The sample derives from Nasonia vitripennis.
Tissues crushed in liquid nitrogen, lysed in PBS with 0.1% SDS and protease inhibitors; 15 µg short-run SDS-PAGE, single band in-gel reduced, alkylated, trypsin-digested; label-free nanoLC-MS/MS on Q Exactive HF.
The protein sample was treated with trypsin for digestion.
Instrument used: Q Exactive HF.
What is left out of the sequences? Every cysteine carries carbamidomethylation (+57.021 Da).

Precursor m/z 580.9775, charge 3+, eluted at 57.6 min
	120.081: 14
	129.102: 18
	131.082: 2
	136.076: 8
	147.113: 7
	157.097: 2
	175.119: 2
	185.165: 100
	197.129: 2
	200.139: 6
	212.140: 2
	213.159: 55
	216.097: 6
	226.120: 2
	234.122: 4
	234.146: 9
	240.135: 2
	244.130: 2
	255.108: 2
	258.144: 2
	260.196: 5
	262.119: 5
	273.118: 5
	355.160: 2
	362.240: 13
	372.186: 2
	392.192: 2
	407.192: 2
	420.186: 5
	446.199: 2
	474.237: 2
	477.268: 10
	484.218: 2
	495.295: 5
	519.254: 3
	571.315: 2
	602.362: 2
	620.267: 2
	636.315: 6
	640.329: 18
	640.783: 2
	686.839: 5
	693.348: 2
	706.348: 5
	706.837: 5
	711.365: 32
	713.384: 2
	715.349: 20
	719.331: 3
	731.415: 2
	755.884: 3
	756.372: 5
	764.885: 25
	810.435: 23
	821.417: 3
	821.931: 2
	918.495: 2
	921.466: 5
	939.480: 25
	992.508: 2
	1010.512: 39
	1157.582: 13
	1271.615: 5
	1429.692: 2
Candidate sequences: {"VLVGTNFAEVAYDKSK": "99%"}
Modified residues: none | Intensity explained: 89% | Bonds covered: 14 of 15 | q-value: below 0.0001 | From protein: Protein disulfide-isomerase (100121753, A0A7M7G6G1) | Protein positions: 370-385 | Protein's organism: Nasonia vitripennis | Precursor neutral mass: 1739.911 Da | Residues whose order the peaks leave open: V1-L2
Fragment assignments: 120.081 is imm. F | 129.102 is y1-H2O | 136.076 is imm. Y | 147.113 is y1 | 157.097 is internal VG | 185.165 is a2 | 213.159 is b2 | 216.097 is internal TN | 234.122 is internal NF-CO | 234.146 is y2 | 240.135 is internal VGT-H2O | 244.130 is internal DK | 255.108 is internal GTN-H2O | 258.144 is internal VGT | 262.119 is internal NF | 273.118 is internal GTN | 362.240 is y3 | 372.186 is internal VGTN | 407.192 is internal YDK | 420.186 is internal GTNF | 477.268 is y4 | 636.315 is y11^2 | 640.329 is y5 | 686.839 is y12^2 | 706.348 is y13-H2O^2 | 706.837 is y13-NH3^2 | 711.365 is y6 | 715.349 is y13^2 | 755.884 is y14-H2O^2 | 756.372 is y14-NH3^2 | 764.885 is y14^2 | 810.435 is y7 | 921.466 is y8-H2O | 939.480 is y8 | 992.508 is y9-H2O | 1010.512 is y9 | 1157.582 is y10 | 1271.615 is y11 | 1429.692 is y13